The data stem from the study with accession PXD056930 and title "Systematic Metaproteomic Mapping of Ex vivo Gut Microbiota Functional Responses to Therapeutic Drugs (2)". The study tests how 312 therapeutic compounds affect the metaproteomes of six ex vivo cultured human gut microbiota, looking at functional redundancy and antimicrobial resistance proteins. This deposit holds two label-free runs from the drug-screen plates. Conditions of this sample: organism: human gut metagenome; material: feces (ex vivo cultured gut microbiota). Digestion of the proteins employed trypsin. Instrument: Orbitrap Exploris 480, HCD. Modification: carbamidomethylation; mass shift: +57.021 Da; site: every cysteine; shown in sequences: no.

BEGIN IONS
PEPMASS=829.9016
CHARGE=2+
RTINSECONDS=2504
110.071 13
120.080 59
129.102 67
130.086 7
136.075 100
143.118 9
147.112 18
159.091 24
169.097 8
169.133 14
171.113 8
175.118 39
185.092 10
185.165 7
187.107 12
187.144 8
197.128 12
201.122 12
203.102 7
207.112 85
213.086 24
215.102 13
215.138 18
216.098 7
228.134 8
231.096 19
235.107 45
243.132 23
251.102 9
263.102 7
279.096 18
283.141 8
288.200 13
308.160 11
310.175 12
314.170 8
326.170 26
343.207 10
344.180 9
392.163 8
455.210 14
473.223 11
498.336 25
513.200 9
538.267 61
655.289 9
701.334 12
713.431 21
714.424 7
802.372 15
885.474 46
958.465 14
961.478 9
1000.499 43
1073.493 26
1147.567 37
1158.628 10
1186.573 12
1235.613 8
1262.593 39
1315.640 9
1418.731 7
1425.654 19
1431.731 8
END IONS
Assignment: ETIEIDGVTYPMYK, probability 99%
Modifications: none | Formula: C75H115N15O25S | Calculated monoisotopic mass: 1657.7909 Da | Stretches of unproven order: E1-T2, G7-V8, P11-M12
Fragment matches:
- 147.112: y_1
- 310.175: y_2
- 538.267: y_4
- 802.372: y_6
- 1073.493: y_9
- 1186.573: y_10
- 231.096: b_2
- 344.180: b_3
- 473.223: b_4
- 701.334: b_6
- 958.465: b_9
- 129.102: y_1-H2O
- 130.086: y_1-NH3
- 213.086: b_2-H2O
- 326.170: b_3-H2O
- 455.210: b_4-H2O
- 203.102: a_2
- 392.163: int YPM
- 136.075: immonium Y